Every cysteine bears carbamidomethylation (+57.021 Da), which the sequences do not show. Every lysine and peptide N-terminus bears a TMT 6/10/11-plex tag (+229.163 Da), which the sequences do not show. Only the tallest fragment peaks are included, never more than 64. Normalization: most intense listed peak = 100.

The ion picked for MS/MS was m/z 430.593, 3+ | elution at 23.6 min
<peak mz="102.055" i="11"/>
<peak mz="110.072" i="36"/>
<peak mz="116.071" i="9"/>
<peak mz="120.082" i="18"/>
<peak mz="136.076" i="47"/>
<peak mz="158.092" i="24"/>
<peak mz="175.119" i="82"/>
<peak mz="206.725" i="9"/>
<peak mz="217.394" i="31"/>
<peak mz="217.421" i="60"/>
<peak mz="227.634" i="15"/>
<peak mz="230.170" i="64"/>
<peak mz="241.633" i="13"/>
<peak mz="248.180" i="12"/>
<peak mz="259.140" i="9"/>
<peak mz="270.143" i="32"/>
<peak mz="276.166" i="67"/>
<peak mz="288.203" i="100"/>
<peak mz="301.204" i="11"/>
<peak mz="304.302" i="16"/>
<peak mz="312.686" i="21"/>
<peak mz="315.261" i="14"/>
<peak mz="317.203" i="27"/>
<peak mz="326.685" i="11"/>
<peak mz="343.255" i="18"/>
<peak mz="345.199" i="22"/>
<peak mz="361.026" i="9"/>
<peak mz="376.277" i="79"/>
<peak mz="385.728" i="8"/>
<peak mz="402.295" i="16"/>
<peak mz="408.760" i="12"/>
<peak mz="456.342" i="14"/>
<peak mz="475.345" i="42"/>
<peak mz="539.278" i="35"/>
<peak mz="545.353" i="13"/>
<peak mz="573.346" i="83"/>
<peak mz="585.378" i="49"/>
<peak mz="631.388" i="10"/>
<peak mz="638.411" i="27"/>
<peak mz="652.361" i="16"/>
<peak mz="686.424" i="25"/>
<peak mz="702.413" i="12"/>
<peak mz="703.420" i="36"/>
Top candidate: N[+0.9840]HGLYVK
Certainty: 99%
Chemical formula: C54[13C]8H98N12[15N]2O15; Theoretical neutral mass: 1288.7545 Da; Bond coverage: 6 of 6; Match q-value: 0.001; Measured neutral mass: 1288.757 Da; Residues whose order the peaks leave open: none
Peaks accounted for: imm(H) (110.07); imm(Y) (136.08); tag ion (230.17); b2++ (241.63); b3++ (270.14); a1 (317.20); b4++ (326.69); b1 (345.20); y1 (376.28); y2 (475.35); b3 (539.28); y3 (638.41); b4 (652.36)

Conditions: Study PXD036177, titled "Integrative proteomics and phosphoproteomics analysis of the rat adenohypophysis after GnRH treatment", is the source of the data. The sample is from Rattus norvegicus. Conditions of this sample: material: adenohypophysis; multiplexed conditions: negative control and GnRH (gonadorelin) treated. The digestion used trypsin. Measured on Q Exactive HF (HCD).